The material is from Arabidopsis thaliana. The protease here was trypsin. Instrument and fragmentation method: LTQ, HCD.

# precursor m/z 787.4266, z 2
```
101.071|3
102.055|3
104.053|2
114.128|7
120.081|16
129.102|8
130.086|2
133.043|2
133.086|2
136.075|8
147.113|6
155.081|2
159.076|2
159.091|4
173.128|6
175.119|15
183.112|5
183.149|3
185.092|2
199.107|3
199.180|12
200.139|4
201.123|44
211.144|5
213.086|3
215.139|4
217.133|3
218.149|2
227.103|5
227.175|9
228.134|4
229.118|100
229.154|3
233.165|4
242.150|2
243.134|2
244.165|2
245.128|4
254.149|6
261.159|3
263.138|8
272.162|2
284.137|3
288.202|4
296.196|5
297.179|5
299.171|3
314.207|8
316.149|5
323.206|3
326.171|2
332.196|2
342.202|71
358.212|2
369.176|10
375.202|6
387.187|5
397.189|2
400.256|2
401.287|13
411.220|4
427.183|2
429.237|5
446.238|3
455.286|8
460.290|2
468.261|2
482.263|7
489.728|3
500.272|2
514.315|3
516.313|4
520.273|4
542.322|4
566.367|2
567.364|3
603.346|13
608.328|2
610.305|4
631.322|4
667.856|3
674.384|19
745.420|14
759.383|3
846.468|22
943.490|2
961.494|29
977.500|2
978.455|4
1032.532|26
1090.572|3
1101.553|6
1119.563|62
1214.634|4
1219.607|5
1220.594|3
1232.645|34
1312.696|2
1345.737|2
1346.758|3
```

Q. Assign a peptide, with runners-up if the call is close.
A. DLILSADTAASDLIR
Posterior probability: 0.99

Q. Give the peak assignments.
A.
175.12 y1
288.20 y2
401.29 y3
516.31 y4
603.35 y5
674.38 y6
745.42 y7
846.47 y8
961.49 y9
1032.53 y10
1119.56 y11
1232.65 y12
1345.74 y13
229.12 b2
342.20 b3
455.29 b4
542.32 b5
943.49 y9-H2O
1101.55 y11-H2O
1214.63 y12-H2O
201.12 a2
314.21 a3
159.08 internal SA
199.18 internal LI-CO
227.18 internal LI
254.15 internal LSA-H2O
272.16 internal LSA
316.15 internal SDL
387.19 internal LSAD
429.24 internal SDLI

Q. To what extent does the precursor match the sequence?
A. Using the theoretical m/z of 787.4252, one obtains an error of +1.7 ppm.